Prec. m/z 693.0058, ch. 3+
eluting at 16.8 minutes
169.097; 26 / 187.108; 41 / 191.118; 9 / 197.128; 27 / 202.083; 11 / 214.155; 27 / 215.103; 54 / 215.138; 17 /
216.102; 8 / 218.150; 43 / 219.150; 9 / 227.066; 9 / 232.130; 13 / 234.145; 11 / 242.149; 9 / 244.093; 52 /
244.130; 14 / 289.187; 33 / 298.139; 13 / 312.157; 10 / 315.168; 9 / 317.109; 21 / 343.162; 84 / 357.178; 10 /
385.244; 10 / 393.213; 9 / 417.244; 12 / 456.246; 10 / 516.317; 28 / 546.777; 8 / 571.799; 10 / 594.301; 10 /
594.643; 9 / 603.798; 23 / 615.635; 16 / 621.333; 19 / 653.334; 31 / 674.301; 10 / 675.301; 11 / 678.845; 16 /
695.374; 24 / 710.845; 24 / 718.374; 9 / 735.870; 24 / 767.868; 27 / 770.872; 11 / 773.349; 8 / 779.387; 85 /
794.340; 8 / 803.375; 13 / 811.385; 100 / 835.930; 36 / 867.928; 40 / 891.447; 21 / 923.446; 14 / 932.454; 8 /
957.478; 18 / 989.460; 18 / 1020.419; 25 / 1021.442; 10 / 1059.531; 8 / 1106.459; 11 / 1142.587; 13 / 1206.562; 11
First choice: VDQLSNDVNAM(+15.99)RSDVQAAK
ID confidence: 99%
PTMs: oxidation on M11 | Molecular formula: C83H141N27O33S | Calculated monoisotopic mass: 2075.9906 Da | Explained intensity: 69% | Cleavages seen: 14 of 18 | Protein match: Major outer membrane lipoprotein Lpp (lpp, P69778) | Location: 41-59 | Organism: Escherichia coli
Marked peaks: 218.150 is y2; 289.187 is y3; 417.244 is y4; 516.317 is y5; 718.374 is y7; 546.777 is y10++; 603.798 is y11++; 653.334 is y12++; 710.845 is y13++; 767.868 is y14++; 811.385 is y15++; 867.928 is y16++; 989.460 is y18++; 215.103 is b2; 343.162 is b3; 456.246 is b4; 1142.587 is y11-CH4SO; 571.799 is y11-CH4SO++; 621.333 is y12-CH4SO++; 678.845 is y13-CH4SO++; 735.870 is y14-CH4SO++; 779.387 is y15-CH4SO++; 835.930 is y16-CH4SO++; 923.446 is y17-NH3++; 187.108 is a2; 315.168 is a3; 202.083 is int(SN); 214.155 is int(QL-CO); 242.149 is int(QL); 244.093 is int(DQ); 317.109 is int(SND); 357.178 is int(DQL)

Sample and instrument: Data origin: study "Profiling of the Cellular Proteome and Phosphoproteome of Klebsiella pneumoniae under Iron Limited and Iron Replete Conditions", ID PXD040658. The sample was taken from Escherichia coli. The sample: strain: ATCC 700721; material: cells; treatment: iron replete (10 µM FeSO4); medium: M9 minimal medium; extract: phosphopeptide enrichment (TiO2). Digestion enzyme: trypsin. Which instrument and fragmentation? Orbitrap Exploris 240 and HCD.